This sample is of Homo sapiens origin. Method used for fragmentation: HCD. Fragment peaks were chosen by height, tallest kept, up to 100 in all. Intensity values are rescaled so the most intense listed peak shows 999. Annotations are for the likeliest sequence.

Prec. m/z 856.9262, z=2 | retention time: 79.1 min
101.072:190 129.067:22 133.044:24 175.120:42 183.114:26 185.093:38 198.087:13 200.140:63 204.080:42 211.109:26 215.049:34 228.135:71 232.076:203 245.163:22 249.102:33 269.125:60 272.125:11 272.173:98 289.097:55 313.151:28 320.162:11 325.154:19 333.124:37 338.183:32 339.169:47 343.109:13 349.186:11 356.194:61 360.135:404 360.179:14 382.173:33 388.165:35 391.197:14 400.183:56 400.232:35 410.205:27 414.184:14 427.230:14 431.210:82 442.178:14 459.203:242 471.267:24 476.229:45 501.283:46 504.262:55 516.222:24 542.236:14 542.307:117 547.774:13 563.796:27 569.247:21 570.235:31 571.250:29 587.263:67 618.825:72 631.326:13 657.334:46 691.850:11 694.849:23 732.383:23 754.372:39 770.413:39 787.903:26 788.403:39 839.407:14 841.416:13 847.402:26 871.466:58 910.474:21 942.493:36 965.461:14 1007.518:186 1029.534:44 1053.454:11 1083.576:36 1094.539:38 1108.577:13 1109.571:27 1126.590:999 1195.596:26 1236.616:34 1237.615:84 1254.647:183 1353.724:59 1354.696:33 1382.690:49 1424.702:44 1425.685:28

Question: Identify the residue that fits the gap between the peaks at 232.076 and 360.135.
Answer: Subtraction gives 128.059, which matches the residue mass of glutamine (Q) (128.059).

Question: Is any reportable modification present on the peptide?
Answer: Yes, it has carbamidomethylation on C2.

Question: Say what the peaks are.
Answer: y11 (1126.590); b3 (360.135); b4 (459.203); b2 (232.076); imm Q (101.072); y12 (1254.647); y5 (542.307); y2 (272.173); y12-NH3 (1237.615); a4 (431.210); y12-H2O²⁺ (618.825); internal QV (228.135); b5 (587.263); internal QV-CO (200.140); internal QVQ (356.194); y13 (1353.724); y8 (871.466); internal C[Carbamidomethyl]Q (289.097); y6 (657.334); y10 (1029.534); a2 (204.080); y1 (175.120); y7 (770.413); internal PS (185.093); y3 (400.232); internal C[Carbamidomethyl]QV (388.165); b5-NH3 (570.235); internal QPS (313.151); y11-NH3 (1109.571); y11²⁺ (563.796); imm C(cam) (133.044); internal C[Carbamidomethyl]QVQ (516.222); y4 (471.267); y14-H2O²⁺ (732.383); b5-H2O (569.247); y8-H2O²⁺ (427.230); b4-NH3 (442.178); b3-NH3 (343.109); y11-H2O (1108.577)

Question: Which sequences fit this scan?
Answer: AC[Carbamidomethyl]QVQPSATLDAAQPR
Est. probability: 99%
Alternative assignments: none found
Probably co-isolated: M[Oxidation]GQPSDPTAVVDPQTR/2 at m/z 857.91, with b3 (333.124); y4 (501.283); y10 (1083.576); y13 (1382.690)